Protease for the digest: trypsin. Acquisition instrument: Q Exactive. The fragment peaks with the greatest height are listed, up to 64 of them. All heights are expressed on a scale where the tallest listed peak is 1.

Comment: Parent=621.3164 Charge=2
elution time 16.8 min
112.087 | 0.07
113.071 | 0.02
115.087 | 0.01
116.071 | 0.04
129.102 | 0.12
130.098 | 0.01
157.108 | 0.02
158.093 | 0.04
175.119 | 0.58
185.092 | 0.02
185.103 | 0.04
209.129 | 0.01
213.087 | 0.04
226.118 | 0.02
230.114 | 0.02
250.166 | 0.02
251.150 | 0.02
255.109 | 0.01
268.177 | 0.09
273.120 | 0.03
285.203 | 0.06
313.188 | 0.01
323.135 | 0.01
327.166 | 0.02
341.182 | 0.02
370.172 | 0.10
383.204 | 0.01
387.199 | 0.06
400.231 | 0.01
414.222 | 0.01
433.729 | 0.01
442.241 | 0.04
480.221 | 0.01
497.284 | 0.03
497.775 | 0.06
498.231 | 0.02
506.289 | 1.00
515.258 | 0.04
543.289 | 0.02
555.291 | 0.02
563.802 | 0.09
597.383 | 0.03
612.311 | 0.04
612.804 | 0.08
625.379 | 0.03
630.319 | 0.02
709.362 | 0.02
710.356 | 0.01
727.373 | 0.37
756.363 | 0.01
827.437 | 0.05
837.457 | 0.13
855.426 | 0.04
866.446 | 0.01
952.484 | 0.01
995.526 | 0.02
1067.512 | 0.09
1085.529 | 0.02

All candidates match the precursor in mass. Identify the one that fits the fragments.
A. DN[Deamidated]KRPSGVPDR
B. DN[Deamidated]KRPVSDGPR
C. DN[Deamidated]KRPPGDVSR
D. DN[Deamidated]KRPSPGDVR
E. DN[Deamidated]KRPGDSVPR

Candidate A. b and y ions that find a matching peak: 14 for A, 9 for B, 10 for C, 10 for D and 9 for E.

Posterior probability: 0.99
Ions assigned:
- y1+, 175.119
- y3+, 387.199
- y5+, 543.289
- y6+, 630.319
- y7+, 727.373
- y8++, 442.241
- y9++, 506.289
- y10++, 563.802
- b4+, 515.258
- b5+, 612.311
- b7+, 756.363
- b8+, 855.426
- b9+, 952.484
- b10+, 1067.512
- y1-H2O+, 157.108
- y1-NH3+, 158.093
- y2-NH3+, 273.120
- y3-NH3+, 370.172
- y7-H2O+, 709.362
- y8-NH3+, 866.446
- y8-NH3++, 433.729
- y9-H2O++, 497.284
- y9-NH3++, 497.775
- y10-NH3++, 555.291
- b4-NH3+, 498.231
- a8+, 827.437
- precursor-NH3++, 612.804
- internal PS, 185.092
- internal PD, 213.087
- internal KR, 285.203
- internal PSGV, 341.182
- internal N[Deamidated]KR, 400.231
- imm(R-NH3), 112.087